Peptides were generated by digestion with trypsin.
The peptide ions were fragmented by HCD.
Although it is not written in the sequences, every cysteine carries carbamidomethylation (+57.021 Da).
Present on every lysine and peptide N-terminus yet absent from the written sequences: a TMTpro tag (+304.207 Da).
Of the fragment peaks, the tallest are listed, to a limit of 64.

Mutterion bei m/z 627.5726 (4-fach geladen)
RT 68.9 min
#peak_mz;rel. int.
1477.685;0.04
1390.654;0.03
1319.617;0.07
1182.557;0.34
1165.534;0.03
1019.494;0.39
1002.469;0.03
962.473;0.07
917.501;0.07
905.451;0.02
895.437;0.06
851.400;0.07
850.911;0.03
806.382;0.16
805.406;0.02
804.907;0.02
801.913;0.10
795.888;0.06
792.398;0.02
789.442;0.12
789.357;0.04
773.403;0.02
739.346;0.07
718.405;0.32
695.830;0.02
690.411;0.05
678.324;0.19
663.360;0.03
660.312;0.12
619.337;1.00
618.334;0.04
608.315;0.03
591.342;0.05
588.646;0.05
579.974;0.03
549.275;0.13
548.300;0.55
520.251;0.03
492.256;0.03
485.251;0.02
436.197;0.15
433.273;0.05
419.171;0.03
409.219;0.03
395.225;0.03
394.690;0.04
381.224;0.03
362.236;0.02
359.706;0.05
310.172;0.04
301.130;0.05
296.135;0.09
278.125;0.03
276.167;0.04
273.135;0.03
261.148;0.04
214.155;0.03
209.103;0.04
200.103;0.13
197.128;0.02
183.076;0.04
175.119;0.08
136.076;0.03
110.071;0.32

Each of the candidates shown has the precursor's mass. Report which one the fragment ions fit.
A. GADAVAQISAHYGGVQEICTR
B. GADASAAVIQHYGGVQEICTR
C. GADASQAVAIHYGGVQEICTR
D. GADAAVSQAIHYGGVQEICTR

A, namely GADAVAQISAHYGGVQEICTR.

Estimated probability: 99%
Identified fragments: 175.119 = y1, 276.167 = y2, 436.197 = y3, 678.324 = y5, 806.382 = y6, 905.451 = y7, 962.473 = y8, 1019.494 = y9, 1182.557 = y10, 1319.617 = y11, 660.312 = y11++, 1390.654 = y12, 695.830 = y12++, 1477.685 = y13, 739.346 = y13++, 795.888 = y14++, 895.437 = y16++, 362.236 = b1, 433.273 = b2, 548.300 = b3, 619.337 = b4, 718.405 = b5, 789.442 = b6, 917.501 = b7, 663.360 = b11++, 773.403 = b13++, 801.913 = b14++, 419.171 = y3-NH3, 789.357 = y6-NH3, 394.690 = y6-H2O++, 1002.469 = y9-NH3, 1165.534 = y10-NH3, 850.911 = y15-H2O++, 851.400 = y15-NH3++, 591.342 = a4, 690.411 = a5, 200.103 = AQ internal, 209.103 = AH internal, 273.135 = HY-CO internal, 278.125 = SAH-H2O internal, 296.135 = SAH internal, 301.130 = HY internal, 409.219 = ISAH internal, 110.071 = imm(H), 136.076 = imm(Y)